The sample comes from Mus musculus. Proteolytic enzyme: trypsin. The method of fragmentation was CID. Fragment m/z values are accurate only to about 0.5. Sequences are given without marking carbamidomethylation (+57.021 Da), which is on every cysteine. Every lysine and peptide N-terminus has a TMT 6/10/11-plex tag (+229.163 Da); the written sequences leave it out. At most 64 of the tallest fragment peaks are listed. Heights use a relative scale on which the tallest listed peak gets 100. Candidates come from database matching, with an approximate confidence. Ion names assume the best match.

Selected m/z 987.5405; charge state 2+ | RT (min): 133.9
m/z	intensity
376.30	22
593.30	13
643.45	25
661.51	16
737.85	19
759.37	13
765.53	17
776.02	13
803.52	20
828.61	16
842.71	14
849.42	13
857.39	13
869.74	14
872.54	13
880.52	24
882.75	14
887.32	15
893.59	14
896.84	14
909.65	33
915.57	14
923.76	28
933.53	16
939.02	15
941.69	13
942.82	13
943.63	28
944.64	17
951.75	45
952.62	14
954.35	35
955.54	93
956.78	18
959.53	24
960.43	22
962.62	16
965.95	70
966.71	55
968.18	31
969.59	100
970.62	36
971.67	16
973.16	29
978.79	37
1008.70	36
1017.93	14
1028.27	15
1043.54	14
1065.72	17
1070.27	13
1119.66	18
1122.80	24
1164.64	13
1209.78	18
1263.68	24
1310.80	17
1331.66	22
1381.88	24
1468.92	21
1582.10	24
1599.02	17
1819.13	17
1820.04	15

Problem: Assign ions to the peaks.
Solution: 376.30 y1 | 643.45 y4 | 765.53 b5 | 803.52 y5 | 909.65 b7 | 966.71 y6 | 978.79 prec-H2O++ | 1008.70 b8 | 1065.72 y7 | 1122.80 y8 | 1209.78 y9 | 1310.80 y10 | 1331.66 b10 | 1381.88 y11 | 1468.92 y12 | 1582.10 y13 | 1599.02 b13

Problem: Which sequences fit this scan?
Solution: YLSATSGVYCGPLK
Probability: 0.99